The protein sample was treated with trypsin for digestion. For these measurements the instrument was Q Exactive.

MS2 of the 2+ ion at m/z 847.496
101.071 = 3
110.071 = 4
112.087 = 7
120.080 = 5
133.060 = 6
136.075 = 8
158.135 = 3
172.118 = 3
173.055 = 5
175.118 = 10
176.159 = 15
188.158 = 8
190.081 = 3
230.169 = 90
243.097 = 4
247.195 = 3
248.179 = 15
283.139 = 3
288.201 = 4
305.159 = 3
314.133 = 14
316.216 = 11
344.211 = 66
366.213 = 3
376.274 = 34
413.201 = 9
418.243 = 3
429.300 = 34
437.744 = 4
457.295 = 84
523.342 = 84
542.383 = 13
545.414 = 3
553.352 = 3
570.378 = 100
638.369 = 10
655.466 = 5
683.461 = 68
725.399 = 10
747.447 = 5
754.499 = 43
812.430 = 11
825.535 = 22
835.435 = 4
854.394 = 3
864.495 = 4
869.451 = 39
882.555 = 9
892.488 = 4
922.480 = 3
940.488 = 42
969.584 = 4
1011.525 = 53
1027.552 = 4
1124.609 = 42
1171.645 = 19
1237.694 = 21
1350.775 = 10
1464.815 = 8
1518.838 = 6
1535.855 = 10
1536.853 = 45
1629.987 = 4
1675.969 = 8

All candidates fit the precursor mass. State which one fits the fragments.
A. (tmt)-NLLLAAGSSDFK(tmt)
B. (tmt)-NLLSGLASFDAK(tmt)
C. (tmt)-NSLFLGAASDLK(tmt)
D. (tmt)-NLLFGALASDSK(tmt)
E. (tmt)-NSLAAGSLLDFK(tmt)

Which one? A, (tmt)-NLLLAAGSSDFK(tmt).

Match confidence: 0.99
Ions assigned: 376.274 [y1+] | 523.342 [y2+] | 638.369 [y3+] | 725.399 [y4+] | 812.430 [y5+] | 869.451 [y6+] | 940.488 [y7+] | 1011.525 [y8+] | 1124.609 [y9+] | 1237.694 [y10+] | 1350.775 [y11+] | 344.211 [b1+] | 457.295 [b2+] | 570.378 [b3+] | 683.461 [b4+] | 754.499 [b5+] | 825.535 [b6+] | 882.555 [b7+] | 969.584 [b8+] | 1171.645 [b10+] | 922.480 [y7-H2O+] | 553.352 [b3-NH3+] | 316.216 [a1+] | 429.300 [a2+] | 542.383 [a3+] | 655.466 [a4+] | 120.080 [immonium F] | 230.169 [tag ion]